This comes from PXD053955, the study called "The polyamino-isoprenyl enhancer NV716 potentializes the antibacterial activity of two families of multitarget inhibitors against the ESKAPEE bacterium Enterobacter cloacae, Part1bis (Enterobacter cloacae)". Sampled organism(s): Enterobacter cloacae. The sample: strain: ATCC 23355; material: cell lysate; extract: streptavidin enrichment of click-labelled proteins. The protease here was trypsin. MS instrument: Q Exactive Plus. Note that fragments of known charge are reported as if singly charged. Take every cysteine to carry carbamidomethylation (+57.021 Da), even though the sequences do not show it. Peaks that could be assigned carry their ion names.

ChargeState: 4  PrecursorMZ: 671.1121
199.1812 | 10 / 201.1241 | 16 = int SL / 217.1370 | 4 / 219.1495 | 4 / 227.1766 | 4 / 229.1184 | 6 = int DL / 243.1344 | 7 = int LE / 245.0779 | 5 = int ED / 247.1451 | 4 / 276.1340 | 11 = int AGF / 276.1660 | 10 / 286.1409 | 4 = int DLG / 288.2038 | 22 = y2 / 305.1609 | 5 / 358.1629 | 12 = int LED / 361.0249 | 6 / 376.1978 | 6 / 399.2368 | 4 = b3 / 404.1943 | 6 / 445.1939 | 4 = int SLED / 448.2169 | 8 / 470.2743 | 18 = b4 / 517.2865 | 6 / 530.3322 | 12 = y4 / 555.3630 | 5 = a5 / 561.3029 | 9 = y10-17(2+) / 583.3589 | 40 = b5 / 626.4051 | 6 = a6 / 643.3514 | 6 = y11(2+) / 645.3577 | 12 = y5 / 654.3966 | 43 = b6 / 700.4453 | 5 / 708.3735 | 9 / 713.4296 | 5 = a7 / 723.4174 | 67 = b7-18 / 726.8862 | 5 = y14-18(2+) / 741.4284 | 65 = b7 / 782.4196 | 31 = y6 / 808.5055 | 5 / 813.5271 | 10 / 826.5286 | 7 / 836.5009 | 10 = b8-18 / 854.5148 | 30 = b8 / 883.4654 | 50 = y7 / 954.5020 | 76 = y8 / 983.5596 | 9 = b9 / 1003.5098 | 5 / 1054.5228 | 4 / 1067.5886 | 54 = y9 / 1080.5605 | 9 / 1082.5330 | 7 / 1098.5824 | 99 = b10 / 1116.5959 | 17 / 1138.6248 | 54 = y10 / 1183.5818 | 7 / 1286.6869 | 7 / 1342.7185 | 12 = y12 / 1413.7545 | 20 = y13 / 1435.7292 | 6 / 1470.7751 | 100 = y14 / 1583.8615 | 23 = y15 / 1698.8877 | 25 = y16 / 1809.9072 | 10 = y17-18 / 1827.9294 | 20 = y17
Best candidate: RLEAIASLEDLGAGFALATHDLEIR [almost certain]
Mods: none; Molecular formula: C118H193N33O38; Theoretical neutral mass: 2680.4184 Da; Mass error: +0.3 ppm; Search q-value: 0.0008